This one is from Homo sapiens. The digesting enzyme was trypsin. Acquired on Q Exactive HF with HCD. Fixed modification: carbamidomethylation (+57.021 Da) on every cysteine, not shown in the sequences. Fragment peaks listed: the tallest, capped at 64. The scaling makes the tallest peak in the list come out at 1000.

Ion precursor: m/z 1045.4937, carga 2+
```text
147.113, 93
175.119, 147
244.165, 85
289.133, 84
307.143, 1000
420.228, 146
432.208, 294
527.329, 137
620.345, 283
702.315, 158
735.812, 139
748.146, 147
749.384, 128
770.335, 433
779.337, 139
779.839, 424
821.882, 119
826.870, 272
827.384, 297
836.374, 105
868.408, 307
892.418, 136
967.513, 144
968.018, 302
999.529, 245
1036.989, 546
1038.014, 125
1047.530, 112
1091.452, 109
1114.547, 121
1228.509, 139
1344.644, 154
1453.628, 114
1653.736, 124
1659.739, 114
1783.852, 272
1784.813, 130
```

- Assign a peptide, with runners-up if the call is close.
  KTSDANETEDHLESLICK (prob. 99%)

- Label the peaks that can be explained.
  147.11 (y1+), 289.13 (y2-H2O+), 307.14 (y2+), 420.23 (y3+), 432.21 (b4+), 620.35 (y5+), 735.81 (b13++), 749.38 (y6+), 770.34 (b14-H2O++), 779.34 (b14++), 826.87 (b15-H2O++), 892.42 (b16++), 999.53 (y8+), 1036.99 (p-NH3++), 1091.45 (b10+), 1114.55 (y9+), 1228.51 (b11+), 1344.64 (y11+), 1453.63 (b13-NH3+), 1653.74 (b15-NH3+), 1783.85 (b16+)

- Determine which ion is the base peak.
  Ion: y2+. m/z: 307.143. Corresponds to the last 2 residues (CK), charge 1+.